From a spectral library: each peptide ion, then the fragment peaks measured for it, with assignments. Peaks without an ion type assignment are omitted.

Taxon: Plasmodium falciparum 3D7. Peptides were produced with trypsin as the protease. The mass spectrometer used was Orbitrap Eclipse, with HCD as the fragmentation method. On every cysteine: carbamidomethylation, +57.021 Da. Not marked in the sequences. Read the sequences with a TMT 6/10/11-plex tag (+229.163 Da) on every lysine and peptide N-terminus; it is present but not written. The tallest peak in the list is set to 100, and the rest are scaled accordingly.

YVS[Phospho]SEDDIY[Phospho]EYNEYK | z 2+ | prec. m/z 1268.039
136.0757 8 immonium Y
230.1700 100 cleaved tag
365.2386 19 a1
376.2757 21 y1
393.2335 33 b1
407.1560 2 EYN internal
464.3070 6 a2
492.3019 11 b2
539.3390 13 y2
561.3232 5 b3-H3PO4
648.3557 2 b4-H3PO4
650.3704 3 y3-H2O
668.3815 5 y3
765.3995 1 y4-NH3
777.3990 2 b5-H3PO4
782.4245 5 y4
892.4260 3 b6-H3PO4
945.4869 4 y5
946.4892 4 y5+i
1007.4509 6 b7-H3PO4
1074.5293 4 y6
1120.5387 1 b8-H3PO4
ID confidence: highly likely
Close rivals: YVSS[Phospho]EDDIY[Phospho]EYNEYK: less likely

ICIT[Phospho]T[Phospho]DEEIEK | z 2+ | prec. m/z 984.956
133.0430 1 immonium C(cam)
230.1700 100 cleaved tag
315.2593 20 a1
343.2542 22 b1
376.2757 28 y1
475.2900 8 a2
487.3080 3 y2-H2O
503.2849 34 b2
505.3184 15 y2
588.3740 10 a3
616.3689 9 b3
618.4025 10 y3
699.4061 13 b4-H3PO4
729.4346 2 y4-H2O
747.4451 6 y4
858.4766 5 y5-H2O
876.4872 12 y5
935.9669 1 precursor-H3PO4²⁺
991.5135 8 y6
1074.5505 5 y7-H3PO4
ID confidence: almost certain